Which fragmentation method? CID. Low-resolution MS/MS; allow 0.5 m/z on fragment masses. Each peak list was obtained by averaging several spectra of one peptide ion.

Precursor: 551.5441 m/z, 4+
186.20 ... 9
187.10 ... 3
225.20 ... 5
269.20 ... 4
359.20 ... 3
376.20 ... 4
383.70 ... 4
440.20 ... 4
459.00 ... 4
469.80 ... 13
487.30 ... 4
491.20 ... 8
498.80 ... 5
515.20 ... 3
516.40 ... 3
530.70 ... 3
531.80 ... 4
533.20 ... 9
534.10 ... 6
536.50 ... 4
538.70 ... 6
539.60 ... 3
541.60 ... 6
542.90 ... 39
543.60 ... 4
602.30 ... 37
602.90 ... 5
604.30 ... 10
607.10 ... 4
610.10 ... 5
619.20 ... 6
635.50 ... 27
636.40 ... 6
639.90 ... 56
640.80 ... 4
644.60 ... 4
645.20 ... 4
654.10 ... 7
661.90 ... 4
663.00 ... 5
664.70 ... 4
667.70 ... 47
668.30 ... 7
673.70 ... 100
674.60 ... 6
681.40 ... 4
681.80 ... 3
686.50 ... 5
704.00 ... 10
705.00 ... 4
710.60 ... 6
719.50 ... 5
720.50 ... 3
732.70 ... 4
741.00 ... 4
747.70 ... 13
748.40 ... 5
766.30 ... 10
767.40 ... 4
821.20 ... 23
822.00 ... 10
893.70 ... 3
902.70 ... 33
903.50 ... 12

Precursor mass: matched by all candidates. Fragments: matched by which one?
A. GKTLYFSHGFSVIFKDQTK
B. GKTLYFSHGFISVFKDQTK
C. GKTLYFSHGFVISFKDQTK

Choose A, GKTLYFSHGFSVIFKDQTK. A count of matched b and y ions gives 24 for A, 22 for B and 22 for C.

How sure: almost certain
Fragment ions:
673.70 y(17)³⁺
639.90 y(16)³⁺
602.30 y(15)³⁺ or y(5)-NH3
902.70 y(15)²⁺
635.50 y(11)²⁺
821.20 y(14)²⁺
747.70 y(13)²⁺
469.80 y(12)³⁺
766.30 y(6)
604.30 b(11)-H2O²⁺ or b(16)-H2O³⁺
704.00 y(12)²⁺
533.20 y(9)²⁺
186.20 b(2)
491.20 y(4)
619.20 y(5)
748.40 y(6)-H2O
767.40 y(6) 13C
376.20 y(3)